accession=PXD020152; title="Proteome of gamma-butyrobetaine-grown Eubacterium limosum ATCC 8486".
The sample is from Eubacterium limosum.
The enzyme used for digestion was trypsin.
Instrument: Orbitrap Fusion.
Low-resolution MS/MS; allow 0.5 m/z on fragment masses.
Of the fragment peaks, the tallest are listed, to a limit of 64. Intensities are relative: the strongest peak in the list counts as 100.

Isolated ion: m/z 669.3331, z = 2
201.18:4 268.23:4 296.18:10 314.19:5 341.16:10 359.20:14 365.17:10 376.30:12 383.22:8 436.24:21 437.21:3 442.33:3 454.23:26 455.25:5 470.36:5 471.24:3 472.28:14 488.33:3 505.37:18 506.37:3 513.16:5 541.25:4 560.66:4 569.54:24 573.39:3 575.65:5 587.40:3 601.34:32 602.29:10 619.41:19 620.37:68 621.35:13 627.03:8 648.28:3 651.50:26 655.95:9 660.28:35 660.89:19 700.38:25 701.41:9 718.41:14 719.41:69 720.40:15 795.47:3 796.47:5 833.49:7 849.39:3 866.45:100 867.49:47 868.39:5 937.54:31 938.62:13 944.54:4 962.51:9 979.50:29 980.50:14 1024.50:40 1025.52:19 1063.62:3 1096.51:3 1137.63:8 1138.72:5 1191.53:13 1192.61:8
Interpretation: EALSAFVDETQK (confidence 0.99)
Modifications: none
Molecular formula: C58H92N14O22
Calculated mass: 1336.6511 Da
Precursor mass error: +0.4 ppm
Cleavages seen: 10 of 11
Measured neutral mass: 1336.652 Da
Assignments:
866.45 → y7
719.41 → y6
620.37 → y5
867.49 → y7 M+1
1024.50 → y9
660.28 → p-H2O(2+)
601.34 → b6-H2O
937.54 → y8
454.23 → b5-H2O
700.38 → b7-H2O
569.54 → y10(2+)
619.41 → b6
1025.52 → y9 M+1
505.37 → y4
720.40 → y6 M+1
472.28 → b5
359.20 → y3-NH3
718.41 → b7
621.35 → y5 M+1
1191.53 → b11
938.62 → y8 M+1
376.30 → y3
296.18 → b3-H2O
962.51 → b9
1137.63 → y10
1192.61 → b11 M+1
383.22 → b4-H2O
833.49 → b8
1138.72 → y10 M+1
314.19 → b3
201.18 → b2
944.54 → b9-H2O
849.39 → y7-NH3
506.37 → y4 M+1
488.33 → y4-NH3
1063.62 → b10